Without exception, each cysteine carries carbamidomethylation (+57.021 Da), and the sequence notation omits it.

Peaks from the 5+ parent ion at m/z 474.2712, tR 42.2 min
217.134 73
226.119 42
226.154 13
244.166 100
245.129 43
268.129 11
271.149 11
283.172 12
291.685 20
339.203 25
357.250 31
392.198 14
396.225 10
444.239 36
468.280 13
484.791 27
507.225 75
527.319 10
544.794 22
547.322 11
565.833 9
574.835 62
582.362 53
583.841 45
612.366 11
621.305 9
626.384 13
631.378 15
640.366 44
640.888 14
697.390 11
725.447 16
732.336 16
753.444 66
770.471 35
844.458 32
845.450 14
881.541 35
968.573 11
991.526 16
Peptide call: GRVMPVLKSPTIPFFDPQIPK (confident, 99%)
Chemical formula: C112H179N27O27S
Calculated mass: 2366.3184 Da
Mass error: +0.5 ppm
Precursor neutral mass: 2366.320 Da
Order not fixed by the main ion series: G1-M4, P10-T11, P17-Q18, P20-K21
Matched peaks:
y2+ 244.166
y3+ 357.250
y5+ 582.362
y5++ 291.685
y6+ 697.390
y7+ 844.458
y8+ 991.526
y9++ 544.794
b4+ 444.239
b5++ 271.149
b6+ 640.366
b7+ 753.444
b8+ 881.541
b9+ 968.573
b9++ 484.791
b11++ 583.841
y2-H2O+ 226.154
y4-NH3+ 468.280
y5-NH3++ 283.172
b11-H2O++ 574.835
b12-H2O++ 631.378
a6+ 612.366
a7+ 725.447
int(PF-CO) 217.134
int(PQ) 226.119
int(PF) 245.129
int(PQI) 339.203
int(PFF) 392.198
int(PFFD) 507.225
int(PFFDPQ) 732.336

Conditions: The sample is from Homo sapiens. Breast milk peptide extracts analysed by HPLC-high resolution MS/MS on a Q Exactive instrument; peptides matched to bovine milk proteins. Sample details: material: breast milk. The proteins had been digested by trypsin. Fragmentation was carried out by HCD.